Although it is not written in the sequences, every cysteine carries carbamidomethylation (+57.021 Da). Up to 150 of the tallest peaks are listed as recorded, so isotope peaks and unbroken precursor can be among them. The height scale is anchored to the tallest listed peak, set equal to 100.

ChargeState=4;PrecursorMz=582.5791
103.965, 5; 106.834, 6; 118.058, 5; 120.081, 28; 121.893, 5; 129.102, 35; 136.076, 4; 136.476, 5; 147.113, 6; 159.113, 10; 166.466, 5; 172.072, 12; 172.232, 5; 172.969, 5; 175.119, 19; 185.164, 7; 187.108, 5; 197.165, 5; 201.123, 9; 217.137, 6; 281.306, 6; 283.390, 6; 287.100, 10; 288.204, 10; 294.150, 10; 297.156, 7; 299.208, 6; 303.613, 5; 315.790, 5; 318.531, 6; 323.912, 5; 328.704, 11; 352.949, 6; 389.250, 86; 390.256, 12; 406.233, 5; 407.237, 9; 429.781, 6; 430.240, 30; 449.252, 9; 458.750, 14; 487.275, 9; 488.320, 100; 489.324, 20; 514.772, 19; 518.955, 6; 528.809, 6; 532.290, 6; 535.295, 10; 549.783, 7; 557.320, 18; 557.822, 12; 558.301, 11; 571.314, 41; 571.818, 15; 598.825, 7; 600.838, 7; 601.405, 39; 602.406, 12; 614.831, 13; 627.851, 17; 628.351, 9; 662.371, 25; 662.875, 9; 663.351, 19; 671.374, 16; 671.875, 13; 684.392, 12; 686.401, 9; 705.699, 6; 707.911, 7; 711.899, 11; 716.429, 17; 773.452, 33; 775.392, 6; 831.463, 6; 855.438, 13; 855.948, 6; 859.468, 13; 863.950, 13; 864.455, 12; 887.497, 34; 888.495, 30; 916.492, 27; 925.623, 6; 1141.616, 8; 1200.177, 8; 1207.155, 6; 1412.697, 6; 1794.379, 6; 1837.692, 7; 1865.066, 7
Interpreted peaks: 175.119 -> y1, 288.204 -> y2, 389.250 -> y3, 488.320 -> y4, 601.405 -> y5, 716.429 -> y6, 773.452 -> y7, 887.497 -> y8, 299.208 -> b3, 487.275 -> b5, 558.301 -> b6, 686.401 -> b7, 449.252 -> b9++, 514.772 -> b10++, 1141.616 -> b11, 571.314 -> b11++, 627.851 -> b12++, 671.374 -> b13++, 518.955 -> b15+++, 863.950 -> b17++, 662.371 -> b13-H2O++, 711.899 -> b14-H2O++, 855.438 -> b17-NH3++, 159.113 -> int SV-CO, 172.072 -> int NG, 187.108 -> int SV, 201.123 -> int IS, 287.100 -> int NGD, 390.256 -> y3 isotope, 489.324 -> y4 isotope, 571.818 -> b11++ isotope, 602.406 -> y5 isotope, 628.351 -> b12++ isotope, 662.875 -> b13-H2O++ isotope, 671.875 -> b13++ isotope, 864.455 -> b17++ isotope, 888.495 -> y8 isotope
Best match: KVAGMAKPNMIISVNGDLVTIR (firm)
Theoretical neutral mass: 2326.2865 Da
Bond coverage: 17 of 21
From protein: Fatty acid-binding protein, adipocyte (Fabp4, P04117)
Taxon: Mus musculus

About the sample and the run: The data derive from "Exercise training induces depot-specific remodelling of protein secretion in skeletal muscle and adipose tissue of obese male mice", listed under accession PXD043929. Source species: Mus musculus. Experimental condition: material: visceral (epididymal) adipose tissue explant secretome; treatment: exercise training; health: obese; medium: EX-CELL 325 PF CHO serum-free medium. The digestion used trypsin.